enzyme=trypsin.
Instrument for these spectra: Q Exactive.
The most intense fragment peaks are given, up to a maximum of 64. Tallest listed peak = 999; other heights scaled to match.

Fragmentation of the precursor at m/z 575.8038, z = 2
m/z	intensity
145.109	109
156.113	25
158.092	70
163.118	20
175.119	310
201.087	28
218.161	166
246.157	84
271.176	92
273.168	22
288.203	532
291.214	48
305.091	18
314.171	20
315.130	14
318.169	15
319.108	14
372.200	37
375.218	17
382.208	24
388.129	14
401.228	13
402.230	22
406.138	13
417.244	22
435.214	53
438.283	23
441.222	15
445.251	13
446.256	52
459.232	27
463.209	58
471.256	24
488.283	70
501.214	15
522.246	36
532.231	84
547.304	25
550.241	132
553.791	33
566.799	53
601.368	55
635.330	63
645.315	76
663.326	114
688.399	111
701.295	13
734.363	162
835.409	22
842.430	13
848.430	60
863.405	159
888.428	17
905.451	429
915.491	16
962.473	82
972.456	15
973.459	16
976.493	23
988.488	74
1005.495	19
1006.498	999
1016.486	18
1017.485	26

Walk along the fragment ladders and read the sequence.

For the precursor at m/z 575.8038 in charge state 2+, the neutral mass is 1149.593 Da.

We read the y series from the C-terminus, starting from water plus a proton (19.018):
y1 175.119: +156.101 = R
y2 288.203: +113.084 = L/I
y3 417.244: +129.041 = E
y4 488.283: +71.039 = A
y5 601.368: +113.085 = L/I
y6 688.399: +87.031 = S
y7 848.430: +160.031 = C(+57.02)
y8 905.451: +57.021 = G
Going from the last y ion to the whole peptide (MH+): 245.15 = T with the terminal +144.10

Series: b; read from: N-terminus; start: a proton (1.007):
b1 246.157: +245.150 = T with the terminal +144.10
b3 463.209: +217.052 = a gap that fits C(+57.02) + G (order open)
b4 550.241: +87.032 = S
b5 663.326: +113.085 = L/I
b6 734.363: +71.037 = A
b7 863.405: +129.042 = E
b8 976.493: +113.088 = L/I
Remaining mass between the last b ion and MH+ - H2O: 156.10 = R

[+144.1021]-TGC[+57.0215]SIAELR is the matched peptide, and its calculated mass is 1149.593 Da. Caveat: nothing in these steps tells L from I.

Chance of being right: 0.99
Fragment matches:
intact tag: 145.109
y(1)-NH3: 158.092
y(1): 175.119
AE internal: 201.087
a(1): 218.161
b(1): 246.157
y(2)-NH3: 271.176
y(2): 288.203
GC[+57.0215]S internal: 305.091
IAE internal: 314.171
y(3): 417.244
a(3): 435.214
b(3): 463.209
y(4)-NH3: 471.256
y(4): 488.283
a(4): 522.246
b(4)-H2O: 532.231
b(4): 550.241
precursor-H2O++: 566.799
y(5): 601.368
a(5): 635.330
b(5)-H2O: 645.315
b(5): 663.326
y(6): 688.399
b(6): 734.363
a(7): 835.409
y(7): 848.430
b(7): 863.405
y(8)-NH3: 888.428
y(8): 905.451
b(8): 976.493